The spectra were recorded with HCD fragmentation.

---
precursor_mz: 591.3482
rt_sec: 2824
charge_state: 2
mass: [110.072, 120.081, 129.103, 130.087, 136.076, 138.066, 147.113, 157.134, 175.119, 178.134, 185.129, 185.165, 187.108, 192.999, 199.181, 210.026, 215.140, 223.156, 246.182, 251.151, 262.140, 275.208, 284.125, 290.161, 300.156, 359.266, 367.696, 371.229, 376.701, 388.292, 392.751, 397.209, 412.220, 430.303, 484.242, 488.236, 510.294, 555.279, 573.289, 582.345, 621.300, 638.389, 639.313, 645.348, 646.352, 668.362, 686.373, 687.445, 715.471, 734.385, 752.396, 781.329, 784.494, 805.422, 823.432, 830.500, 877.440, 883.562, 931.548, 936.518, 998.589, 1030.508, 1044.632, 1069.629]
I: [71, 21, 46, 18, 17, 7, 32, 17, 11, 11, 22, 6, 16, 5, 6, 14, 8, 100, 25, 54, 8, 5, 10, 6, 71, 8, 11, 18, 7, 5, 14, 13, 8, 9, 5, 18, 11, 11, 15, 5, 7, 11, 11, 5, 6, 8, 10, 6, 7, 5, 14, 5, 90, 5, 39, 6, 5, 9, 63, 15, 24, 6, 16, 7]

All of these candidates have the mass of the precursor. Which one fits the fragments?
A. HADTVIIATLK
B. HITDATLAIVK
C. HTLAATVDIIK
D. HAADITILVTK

Choose B, HITDATLAIVK. Matching the b and y ions to the spectrum gives 2 for A, 15 for B, 3 for C and 2 for D.

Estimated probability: 99%
Explained peaks:
147.113  y1
246.182  y2
359.266  y3
430.303  y4
715.471  y7
830.500  y8
931.548  y9
1044.632  y10
251.151  b2
639.313  b6
752.396  b7
376.701  b7++
823.432  b8
412.220  b8++
936.518  b9
129.103  y1-H2O
130.087  y1-NH3
621.300  b6-H2O
734.385  b7-H2O
367.696  b7-H2O++
805.422  b8-H2O
223.156  a2
582.345  parent-H2O++
215.140  int. IT
110.072  immonium H
Likely co-fragmented peptide: LADVPGEILKK (2+, m/z 591.86): b2 185.129, y2 275.208, b3 300.156, y3 388.292, y6 687.445, y7 784.494, y8 883.562, y9 998.589, y10 1069.629